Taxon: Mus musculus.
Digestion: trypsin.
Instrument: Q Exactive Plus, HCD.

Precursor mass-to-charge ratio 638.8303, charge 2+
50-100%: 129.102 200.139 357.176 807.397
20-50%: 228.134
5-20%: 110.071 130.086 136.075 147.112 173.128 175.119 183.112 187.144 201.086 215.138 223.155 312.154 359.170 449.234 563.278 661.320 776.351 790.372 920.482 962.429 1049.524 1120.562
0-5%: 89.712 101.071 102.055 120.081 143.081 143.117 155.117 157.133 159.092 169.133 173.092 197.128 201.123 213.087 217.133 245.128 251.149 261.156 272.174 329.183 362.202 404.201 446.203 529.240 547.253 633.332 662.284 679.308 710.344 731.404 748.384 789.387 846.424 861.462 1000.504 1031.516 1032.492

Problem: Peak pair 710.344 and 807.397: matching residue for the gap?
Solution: The spacing comes out at 97.053. That corresponds to proline (P), residue mass 97.053.

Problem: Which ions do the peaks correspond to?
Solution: 102.055 -> Imm-E, 120.081 -> Imm-F, 129.102 -> a1, 130.086 -> y1-NH3, 147.112 -> y1, 173.092 -> internal AE-CO, 200.139 -> a2, 201.086 -> internal AE, 217.133 -> internal PF-CO, 228.134 -> b2, 245.128 -> internal PF, 261.156 -> y2, 329.183 -> a3, 357.176 -> b3, 359.170 -> internal PFN, 362.202 -> y3, 404.201 -> y7^2, 446.203 -> internal PFNS, 449.234 -> y4, 547.253 -> internal PFNST, 563.278 -> y5, 710.344 -> y6, 789.387 -> y7-H2O, 790.372 -> y7-NH3, 807.397 -> y7, 920.482 -> y8, 1031.516 -> y9-H2O, 1032.492 -> y9-NH3, 1049.524 -> y9, 1120.562 -> y10

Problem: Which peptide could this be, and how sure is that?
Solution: [Carbamidomethyl]-VAEIPFNSTNK
P(correct): 85%

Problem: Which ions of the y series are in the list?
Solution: y1, y2, y3, y4, y5, y6, y7, y8, y9 and y10.

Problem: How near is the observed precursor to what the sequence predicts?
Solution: Theoretical m/z = 638.8302, thus error = +0.1 ppm.

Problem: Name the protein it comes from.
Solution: Sodium/potassium-transporting ATPase subunit alpha-2 (Atp1a2, Q6PIE5), residues 475 to 485 (other genes whose proteins hold it: 3).